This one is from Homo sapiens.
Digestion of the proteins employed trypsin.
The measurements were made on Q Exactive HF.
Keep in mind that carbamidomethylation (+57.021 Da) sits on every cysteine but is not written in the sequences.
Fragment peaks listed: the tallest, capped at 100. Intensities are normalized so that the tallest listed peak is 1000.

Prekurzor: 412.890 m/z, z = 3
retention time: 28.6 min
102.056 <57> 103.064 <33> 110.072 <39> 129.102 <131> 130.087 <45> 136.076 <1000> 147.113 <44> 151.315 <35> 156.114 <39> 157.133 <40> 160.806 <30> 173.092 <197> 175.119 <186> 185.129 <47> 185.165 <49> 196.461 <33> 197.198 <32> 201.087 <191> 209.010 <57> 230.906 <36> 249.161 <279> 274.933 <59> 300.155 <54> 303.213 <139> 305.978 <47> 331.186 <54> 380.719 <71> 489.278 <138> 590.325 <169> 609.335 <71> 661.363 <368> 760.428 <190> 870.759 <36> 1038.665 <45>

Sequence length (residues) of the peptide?
Number of residues: 11.

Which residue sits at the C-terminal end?
Arginine, i.e. R.

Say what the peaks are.
* 102.056 = imm. E
* 136.076 = imm. Y
* 157.133 = LA-CO internal
* 173.092 = AT internal
* 175.119 = y1
* 185.129 = LA internal
* 201.087 = AE internal
* 249.161 = a2
* 300.155 = AEV internal
* 303.213 = y2
* 331.186 = y6²⁺
* 380.719 = y7²⁺
* 489.278 = y4
* 590.325 = y5
* 661.363 = y6
* 760.428 = y7

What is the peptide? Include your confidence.
YLAEVATGEKR (near certain)

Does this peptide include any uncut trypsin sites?
Yes, 1: after K10.